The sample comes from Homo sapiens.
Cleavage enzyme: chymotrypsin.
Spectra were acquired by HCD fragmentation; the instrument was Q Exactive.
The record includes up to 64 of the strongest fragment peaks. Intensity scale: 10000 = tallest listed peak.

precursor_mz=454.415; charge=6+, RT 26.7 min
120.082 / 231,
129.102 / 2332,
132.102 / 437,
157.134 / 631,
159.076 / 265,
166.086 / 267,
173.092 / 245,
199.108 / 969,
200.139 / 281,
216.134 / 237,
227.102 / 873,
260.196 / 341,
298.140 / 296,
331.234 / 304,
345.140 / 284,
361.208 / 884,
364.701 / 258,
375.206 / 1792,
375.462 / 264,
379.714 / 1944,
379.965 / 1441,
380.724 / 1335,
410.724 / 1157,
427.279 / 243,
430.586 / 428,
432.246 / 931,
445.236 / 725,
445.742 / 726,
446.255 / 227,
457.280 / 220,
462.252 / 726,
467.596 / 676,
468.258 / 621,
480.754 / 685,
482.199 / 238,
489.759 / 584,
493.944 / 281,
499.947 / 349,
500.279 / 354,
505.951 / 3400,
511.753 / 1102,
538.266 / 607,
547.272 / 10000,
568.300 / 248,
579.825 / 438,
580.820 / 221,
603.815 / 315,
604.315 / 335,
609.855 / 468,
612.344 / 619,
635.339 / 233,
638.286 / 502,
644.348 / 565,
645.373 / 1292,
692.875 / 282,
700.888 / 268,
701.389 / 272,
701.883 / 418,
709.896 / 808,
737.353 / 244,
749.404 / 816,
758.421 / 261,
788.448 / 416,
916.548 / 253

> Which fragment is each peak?
y1 = 132.102 | y2 = 260.196 | y3 = 331.234 | y7 = 788.448 | y8 = 916.548 | y11^2 = 609.855 | y12^2 = 645.373 | y12^3 = 430.586 | y13^2 = 709.896 | y14^2 = 758.421 | y14^3 = 505.951 | b6 = 612.344 | b7 = 749.404 | b7^2 = 375.206 | b8^2 = 410.724 | b10^2 = 489.759 | b11^2 = 547.272 | b12^2 = 603.815 | y13-H2O^2 = 700.888 | y13-NH3^2 = 701.389 | b9-H2O^2 = 445.236 | b10-H2O^2 = 480.754 | b11-H2O^2 = 538.266 | a2 = 157.134 | internal AS = 159.076 | internal PE-CO = 199.108 | internal KA = 200.139 | internal SK = 216.134 | internal PE = 227.102 | internal PEA = 298.140 | internal ASAD = 345.140 | b12^2 13C = 604.315

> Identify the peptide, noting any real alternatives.
ALERAAHASADLPEASSKKAEKEAKL (secure, 99%)

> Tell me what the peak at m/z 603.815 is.
The m/z 603.815 peak is b12^2, meaning the first 12 residues (ALERAAHASADL), charge 2+.

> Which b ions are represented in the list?
b6, b7, b8, b10, b11 and b12.

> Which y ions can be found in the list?
y1, y2, y3, y7, y8, y11, y12, y13 and y14.

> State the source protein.
Protein PRRC2B (PRRC2B, Q5JSZ5), residues 1492 to 1517.